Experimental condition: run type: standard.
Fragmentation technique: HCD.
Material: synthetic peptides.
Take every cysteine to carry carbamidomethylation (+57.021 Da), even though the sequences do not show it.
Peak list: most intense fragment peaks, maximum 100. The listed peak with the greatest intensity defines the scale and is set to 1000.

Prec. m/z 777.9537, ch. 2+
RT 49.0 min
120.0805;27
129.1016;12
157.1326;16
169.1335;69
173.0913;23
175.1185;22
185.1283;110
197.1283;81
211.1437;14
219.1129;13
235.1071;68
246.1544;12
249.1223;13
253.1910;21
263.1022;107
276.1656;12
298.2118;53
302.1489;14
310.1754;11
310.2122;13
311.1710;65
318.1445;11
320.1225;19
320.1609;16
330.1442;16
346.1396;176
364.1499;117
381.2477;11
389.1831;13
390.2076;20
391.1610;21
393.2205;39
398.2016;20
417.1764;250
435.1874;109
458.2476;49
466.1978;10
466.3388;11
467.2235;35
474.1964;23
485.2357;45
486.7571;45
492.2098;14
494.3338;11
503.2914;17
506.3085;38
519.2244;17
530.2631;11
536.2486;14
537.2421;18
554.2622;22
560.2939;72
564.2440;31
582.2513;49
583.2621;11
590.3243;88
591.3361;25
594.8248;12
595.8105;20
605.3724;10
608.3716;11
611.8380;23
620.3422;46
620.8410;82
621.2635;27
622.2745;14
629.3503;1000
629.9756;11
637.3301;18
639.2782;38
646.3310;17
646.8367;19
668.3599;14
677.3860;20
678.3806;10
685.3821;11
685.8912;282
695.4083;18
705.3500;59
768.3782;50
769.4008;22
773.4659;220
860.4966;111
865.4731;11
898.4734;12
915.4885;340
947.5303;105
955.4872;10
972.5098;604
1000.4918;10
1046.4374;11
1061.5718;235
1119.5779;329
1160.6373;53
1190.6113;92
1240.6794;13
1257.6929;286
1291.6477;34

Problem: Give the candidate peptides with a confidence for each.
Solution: LALPVNSSPAVIFAR 99%

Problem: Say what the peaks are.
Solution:
175.12  y1
246.15  y2
393.22  y3
506.31  y4
605.37  y5
773.47  y7
860.50  y8
947.53  y9
1061.57  y10
1160.64  y11
1257.69  y12
629.35  y12(2+)
685.89  y13(2+)
185.13  b2
298.21  b3
494.33  b5
608.37  b6
695.41  b7
620.34  y12-H2O(2+)
620.84  y12-NH3(2+)
678.38  b7-NH3
157.13  a2
466.34  a5
169.13  internal PV-CO
197.13  internal PV
211.14  internal LP
219.11  internal FA
310.21  internal LPV
311.17  internal PVN
381.25  internal ALPV
398.20  internal PVNS
485.24  internal PVNSS
120.08  imm. F